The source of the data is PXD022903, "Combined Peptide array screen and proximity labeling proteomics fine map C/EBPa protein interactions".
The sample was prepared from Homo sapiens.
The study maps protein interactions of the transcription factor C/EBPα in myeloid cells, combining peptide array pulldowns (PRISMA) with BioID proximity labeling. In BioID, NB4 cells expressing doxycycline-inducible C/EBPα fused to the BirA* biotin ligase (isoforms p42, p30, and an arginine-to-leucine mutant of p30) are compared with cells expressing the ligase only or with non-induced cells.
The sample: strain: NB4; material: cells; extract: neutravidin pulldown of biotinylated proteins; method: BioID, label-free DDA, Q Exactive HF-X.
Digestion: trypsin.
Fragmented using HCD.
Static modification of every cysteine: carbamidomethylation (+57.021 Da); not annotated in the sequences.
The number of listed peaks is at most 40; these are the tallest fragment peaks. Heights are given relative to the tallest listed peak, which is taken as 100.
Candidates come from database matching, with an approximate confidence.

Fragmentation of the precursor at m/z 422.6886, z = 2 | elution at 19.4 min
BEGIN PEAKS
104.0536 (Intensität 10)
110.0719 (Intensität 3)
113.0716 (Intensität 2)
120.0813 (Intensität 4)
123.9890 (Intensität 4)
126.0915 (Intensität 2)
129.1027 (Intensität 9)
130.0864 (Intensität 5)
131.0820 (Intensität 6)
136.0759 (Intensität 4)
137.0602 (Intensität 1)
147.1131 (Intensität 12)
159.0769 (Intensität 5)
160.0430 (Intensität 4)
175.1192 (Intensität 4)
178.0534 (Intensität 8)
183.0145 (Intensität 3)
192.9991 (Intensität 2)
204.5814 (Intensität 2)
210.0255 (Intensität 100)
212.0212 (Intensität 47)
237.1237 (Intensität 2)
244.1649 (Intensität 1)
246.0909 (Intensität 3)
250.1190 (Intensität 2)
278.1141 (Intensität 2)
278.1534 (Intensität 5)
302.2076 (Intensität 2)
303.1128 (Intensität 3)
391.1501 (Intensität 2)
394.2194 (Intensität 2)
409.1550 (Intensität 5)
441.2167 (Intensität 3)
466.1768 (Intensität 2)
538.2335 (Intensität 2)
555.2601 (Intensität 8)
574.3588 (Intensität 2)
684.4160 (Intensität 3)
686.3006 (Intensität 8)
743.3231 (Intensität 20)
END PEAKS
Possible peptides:
- TGMNYMK (prob. 99%)
Modifications: none
Elemental formula: C35H57N9O11S2
Theoretical neutral mass: 843.3619 Da
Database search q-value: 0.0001
Protein's organism: Homo sapiens
Residues the ladder does not order: none
Marked peaks:
  104.05 M immonium
  129.10 y1-H2O
  130.09 y1-NH3
  131.08 a2
  136.08 Y immonium
  147.11 y1
  159.08 b2
  278.15 y2
  303.11 internal-GMN
  409.16 internal-MNY
  441.22 y3
  466.18 internal-GMNY
  538.23 y4-NH3
  555.26 y4
  686.30 y5
  743.32 y6